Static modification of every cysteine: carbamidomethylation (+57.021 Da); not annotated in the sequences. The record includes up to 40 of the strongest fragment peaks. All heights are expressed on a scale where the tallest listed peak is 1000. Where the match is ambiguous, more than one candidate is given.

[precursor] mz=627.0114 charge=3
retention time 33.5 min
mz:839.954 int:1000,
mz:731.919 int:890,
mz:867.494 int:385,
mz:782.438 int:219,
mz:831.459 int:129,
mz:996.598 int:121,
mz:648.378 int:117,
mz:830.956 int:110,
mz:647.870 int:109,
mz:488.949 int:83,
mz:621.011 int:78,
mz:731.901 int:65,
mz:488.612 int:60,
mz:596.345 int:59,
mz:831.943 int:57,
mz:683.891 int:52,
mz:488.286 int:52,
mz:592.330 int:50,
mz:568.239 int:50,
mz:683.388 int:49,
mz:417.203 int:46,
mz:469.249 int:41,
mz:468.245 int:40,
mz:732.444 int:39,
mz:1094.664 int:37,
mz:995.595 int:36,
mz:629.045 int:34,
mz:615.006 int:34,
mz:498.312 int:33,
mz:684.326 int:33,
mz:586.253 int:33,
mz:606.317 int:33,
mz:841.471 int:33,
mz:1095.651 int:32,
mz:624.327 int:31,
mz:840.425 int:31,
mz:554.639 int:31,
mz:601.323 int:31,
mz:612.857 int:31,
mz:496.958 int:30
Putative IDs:
- SIDTPAAEVKPPVQTTPK	90%
Elemental formula: C83H139N21O28; Intensity explained: 76%; Bonds covered: 8 of 17; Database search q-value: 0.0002; Protein match: Gelsolin-like domain-containing protein (NEF87_004102, A0ABY6HY72); Position in protein: 240-257
Peak identities: [(867.49, "y8"), (995.60, "y9"), (1094.66, "y10"), (647.87, "y12++"), (683.39, "y13++"), (731.92, "y14++"), (782.44, "y15++"), (839.95, "y16++"), (417.20, "b4"), (830.96, "y16-H2O++"), (621.01, "parent-H2O+++"), (468.25, "PAAEV internal"), (596.35, "PAAEVK internal"), (648.38, "y12++ isotope"), (683.89, "y13++ isotope"), (831.46, "y16-H2O++ isotope")]

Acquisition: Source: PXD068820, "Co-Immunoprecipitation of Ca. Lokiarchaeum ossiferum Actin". Sample source (organism): Candidatus Lokiarchaeum ossiferum. Proteins were subjected to digestion with trypsin. The instrument was timsTOF HT.